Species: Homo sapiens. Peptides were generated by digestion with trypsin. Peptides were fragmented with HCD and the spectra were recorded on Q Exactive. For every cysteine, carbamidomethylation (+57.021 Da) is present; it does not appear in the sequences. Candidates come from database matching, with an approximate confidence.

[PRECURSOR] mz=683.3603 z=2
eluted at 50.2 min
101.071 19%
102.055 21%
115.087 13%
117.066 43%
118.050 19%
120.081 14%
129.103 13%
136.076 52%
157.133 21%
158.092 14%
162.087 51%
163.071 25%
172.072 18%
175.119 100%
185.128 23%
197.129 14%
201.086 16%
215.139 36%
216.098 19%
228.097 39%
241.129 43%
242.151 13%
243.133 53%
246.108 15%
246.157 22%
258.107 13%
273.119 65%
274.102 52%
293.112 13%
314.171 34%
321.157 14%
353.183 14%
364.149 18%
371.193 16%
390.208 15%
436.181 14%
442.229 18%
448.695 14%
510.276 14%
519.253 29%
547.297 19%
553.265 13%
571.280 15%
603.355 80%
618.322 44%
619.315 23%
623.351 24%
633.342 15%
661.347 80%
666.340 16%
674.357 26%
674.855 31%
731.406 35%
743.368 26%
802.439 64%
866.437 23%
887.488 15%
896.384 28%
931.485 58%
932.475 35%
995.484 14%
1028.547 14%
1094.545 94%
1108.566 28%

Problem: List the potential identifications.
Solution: TRLENEIATYR
Reliability: confident
Other possibilities: none in contention

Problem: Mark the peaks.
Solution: [(175.12, "y1"), (623.35, "y5"), (866.44, "y7"), (995.48, "y8"), (1108.57, "y9"), (743.37, "b6"), (1028.55, "b9"), (158.09, "y1-NH3"), (321.16, "y2-NH3"), (241.13, "b2-NH3"), (674.36, "prec-H2O++"), (314.17, "int. EIA"), (102.06, "imm(E)"), (136.08, "imm(Y)"), (674.86, "prec-H2O++ M+1")]